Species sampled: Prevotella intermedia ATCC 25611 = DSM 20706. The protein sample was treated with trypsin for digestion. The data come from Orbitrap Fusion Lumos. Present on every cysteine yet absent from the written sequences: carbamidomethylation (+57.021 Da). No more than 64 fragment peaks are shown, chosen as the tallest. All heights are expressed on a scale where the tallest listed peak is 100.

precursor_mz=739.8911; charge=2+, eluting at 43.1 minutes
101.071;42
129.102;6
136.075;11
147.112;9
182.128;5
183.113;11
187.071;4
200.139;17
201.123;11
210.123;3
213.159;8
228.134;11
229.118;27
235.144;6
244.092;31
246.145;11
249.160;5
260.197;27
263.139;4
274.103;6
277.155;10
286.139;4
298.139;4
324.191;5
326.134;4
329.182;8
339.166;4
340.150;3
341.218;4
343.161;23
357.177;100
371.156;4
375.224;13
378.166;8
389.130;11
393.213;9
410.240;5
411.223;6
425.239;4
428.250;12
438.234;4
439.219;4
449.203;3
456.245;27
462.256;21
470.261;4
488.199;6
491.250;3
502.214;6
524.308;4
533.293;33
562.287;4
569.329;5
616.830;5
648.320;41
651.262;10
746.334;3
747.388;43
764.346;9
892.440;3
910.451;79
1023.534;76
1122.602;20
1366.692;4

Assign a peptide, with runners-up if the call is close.
LDQVLYVDASDLK (near certain, 99%)

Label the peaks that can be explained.
101.071 [immonium Q] | 129.102 [y1-H2O] | 136.075 [immonium Y] | 147.112 [y1] | 187.071 [internal-DA] | 200.139 [internal-QV-CO] | 201.123 [a2] | 213.159 [internal-VL] | 228.134 [internal-QV] | 229.118 [b2] | 235.144 [internal-YV-CO] | 244.092 [internal-DQ] | 249.160 [internal-LY-CO] | 260.197 [y2] | 263.139 [internal-YV] | 274.103 [internal-DAS] | 277.155 [internal-LY] | 286.139 [internal-VDA] | 329.182 [a3] | 339.166 [b3-H2O] | 340.150 [b3-NH3] | 341.218 [internal-QVL] | 343.161 [internal-DQV] | 357.177 [b3] | 375.224 [y3] | 378.166 [internal-YVD] | 389.130 [internal-DASD] | 428.250 [a4] | 438.234 [b4-H2O] | 439.219 [b4-NH3] | 449.203 [internal-YVDA] | 456.245 [b4] | 462.256 [y4] | 491.250 [internal-LYVD] | 533.293 [y5] | 569.329 [b5] | 616.830 [y11-H2O++] | 648.320 [y6] | 747.388 [y7] | 892.440 [y8-H2O] | 910.451 [y8] | 1023.534 [y9] | 1122.602 [y10]

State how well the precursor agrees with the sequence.
The m/z should be 739.8905 in theory, so the error is +0.8 ppm.

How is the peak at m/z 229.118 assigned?
Ion b2 is the peak at m/z 229.118: the first 2 residues (LD), charge 1+.

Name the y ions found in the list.
y1, y2, y3, y4, y5, y6, y7, y8, y9 and y10.